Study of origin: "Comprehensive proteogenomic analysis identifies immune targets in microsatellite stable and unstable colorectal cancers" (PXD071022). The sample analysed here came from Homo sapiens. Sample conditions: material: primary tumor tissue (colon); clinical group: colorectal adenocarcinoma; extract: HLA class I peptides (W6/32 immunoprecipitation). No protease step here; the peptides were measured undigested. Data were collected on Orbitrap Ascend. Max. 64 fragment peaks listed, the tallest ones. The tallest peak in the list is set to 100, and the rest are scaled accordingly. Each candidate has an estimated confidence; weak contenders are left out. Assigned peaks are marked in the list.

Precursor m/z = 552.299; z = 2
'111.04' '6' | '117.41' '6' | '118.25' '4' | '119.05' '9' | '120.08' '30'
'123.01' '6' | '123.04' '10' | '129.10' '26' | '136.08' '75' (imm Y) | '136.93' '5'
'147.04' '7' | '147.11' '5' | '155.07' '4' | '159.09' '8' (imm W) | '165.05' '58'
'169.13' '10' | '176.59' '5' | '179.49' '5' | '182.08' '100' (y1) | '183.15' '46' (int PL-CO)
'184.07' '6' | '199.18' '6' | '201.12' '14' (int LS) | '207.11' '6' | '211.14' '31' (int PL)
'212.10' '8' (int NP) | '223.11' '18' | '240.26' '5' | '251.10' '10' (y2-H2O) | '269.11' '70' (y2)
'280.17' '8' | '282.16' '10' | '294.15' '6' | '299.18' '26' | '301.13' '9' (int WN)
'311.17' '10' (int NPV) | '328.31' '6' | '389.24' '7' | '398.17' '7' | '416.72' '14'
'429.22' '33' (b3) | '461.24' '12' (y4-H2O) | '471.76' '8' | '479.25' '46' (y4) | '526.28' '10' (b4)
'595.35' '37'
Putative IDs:
1. KWNPVPLSY (prob. 99%)
Modifications: none
Formula: C54H78N12O13
Monoisotopic mass: 1102.5811 Da
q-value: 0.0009
From protein: DNA-binding protein SATB1 (SATB1, Q01826)
Residues: 136-144
Taxon: Homo sapiens
Residues whose order the peaks leave open: K1-N3, P6-L7